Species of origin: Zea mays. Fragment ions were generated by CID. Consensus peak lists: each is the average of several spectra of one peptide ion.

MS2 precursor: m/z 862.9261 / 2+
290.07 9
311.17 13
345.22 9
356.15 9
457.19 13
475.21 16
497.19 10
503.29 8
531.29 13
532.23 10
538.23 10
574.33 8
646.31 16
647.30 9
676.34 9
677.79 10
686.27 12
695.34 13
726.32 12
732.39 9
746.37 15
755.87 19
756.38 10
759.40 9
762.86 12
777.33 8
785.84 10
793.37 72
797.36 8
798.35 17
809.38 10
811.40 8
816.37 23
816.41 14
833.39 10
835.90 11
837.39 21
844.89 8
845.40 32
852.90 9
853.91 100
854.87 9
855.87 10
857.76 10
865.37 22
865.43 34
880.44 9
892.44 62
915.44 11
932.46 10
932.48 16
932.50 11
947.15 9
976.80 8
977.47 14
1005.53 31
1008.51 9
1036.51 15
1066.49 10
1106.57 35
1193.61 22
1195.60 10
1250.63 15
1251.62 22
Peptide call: QSTGTGSTLVFDDALGR
How sure: 99%
Modified residues: none | Elemental formula: C72H117N21O28 | Theoretical neutral mass: 1723.8377 Da | Cleavages seen: 10 of 16 | Stretches of unproven order: Q1-G4, D13-A14, L15-R17
Assignments: 345.22 y3; 531.29 y5; 646.31 y6; 793.37 y7; 892.44 y8; 1005.53 y9; 1106.57 y10; 1193.61 y11; 1250.63 y12; 676.34 y13++; 475.21 b5; 532.23 b6; 833.39 b9; 932.46 b10; 746.37 y15-H2O++; 356.15 b4-H2O; 816.37 b9-NH3; 915.44 b10-NH3; 853.91 precursor-H2O++; 647.30 y6 isotope; 1251.62 y12 isotope